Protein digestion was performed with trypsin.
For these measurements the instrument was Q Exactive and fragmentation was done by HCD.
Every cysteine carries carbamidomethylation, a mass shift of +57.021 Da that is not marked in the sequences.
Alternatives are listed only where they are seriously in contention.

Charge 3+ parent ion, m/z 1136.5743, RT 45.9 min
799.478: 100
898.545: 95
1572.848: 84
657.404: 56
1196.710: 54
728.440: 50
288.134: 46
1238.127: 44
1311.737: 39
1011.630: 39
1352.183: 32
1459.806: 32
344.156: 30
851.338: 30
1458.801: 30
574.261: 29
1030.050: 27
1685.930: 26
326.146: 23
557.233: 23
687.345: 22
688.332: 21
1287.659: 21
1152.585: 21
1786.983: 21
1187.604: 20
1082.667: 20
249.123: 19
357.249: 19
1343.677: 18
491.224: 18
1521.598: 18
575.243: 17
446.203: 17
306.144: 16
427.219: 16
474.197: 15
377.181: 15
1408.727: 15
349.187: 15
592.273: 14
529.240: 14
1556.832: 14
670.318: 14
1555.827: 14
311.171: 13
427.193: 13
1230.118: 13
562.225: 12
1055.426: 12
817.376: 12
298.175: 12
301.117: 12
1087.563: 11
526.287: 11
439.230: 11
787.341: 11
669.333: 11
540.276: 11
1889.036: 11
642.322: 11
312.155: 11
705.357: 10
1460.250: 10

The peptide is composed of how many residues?
The peptide is 33 residues long.

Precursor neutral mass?
3406.701 Da. Working: subtract the proton mass 1.00728 from the m/z, then multiply by 3.

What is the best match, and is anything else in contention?
FTGANTIEVTAEDGNTTINFDNAIVAAGSRPIK [almost certain, 99%]

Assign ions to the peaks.
357.249 = y(3), 657.404 = y(6), 728.440 = y(7), 799.478 = y(8), 898.545 = y(9), 1011.630 = y(10), 1082.667 = y(11), 1196.710 = y(12), 1311.737 = y(13), 1458.801 = y(14), 1572.848 = y(15), 1685.930 = y(16), 1786.983 = y(17), 1030.050 = y(20)(2+), 1087.563 = y(21)(2+), 1187.604 = y(23)(2+), 1238.127 = y(24)(2+), 1287.659 = y(25)(2+), 1352.183 = y(26)(2+), 1408.727 = y(27)(2+), 249.123 = b(2), 306.144 = b(3), 377.181 = b(4), 491.224 = b(5), 592.273 = b(6), 705.357 = b(7), 1555.827 = y(15)-NH3, 1343.677 = y(26)-NH3(2+), 288.134 = b(3)-H2O, 474.197 = b(5)-NH3, 574.261 = b(6)-H2O, 575.243 = b(6)-NH3, 687.345 = b(7)-H2O, 688.332 = b(7)-NH3, 817.376 = b(8)-NH3, 349.187 = a(4), 301.117 = int. DNA, 344.156 = int. TGAN, 1459.806 = y(14) isotope, 1556.832 = y(15)-NH3 isotope

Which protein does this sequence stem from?
Dihydrolipoyl dehydrogenase (lpdA, B6ELF5), residues 119 to 151.

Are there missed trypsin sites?
No missed cleavages.

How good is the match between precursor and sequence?
The theoretical m/z is 1136.5741, which gives an error of +0.2 ppm.

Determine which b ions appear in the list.
b2, b3, b4, b5, b6 and b7.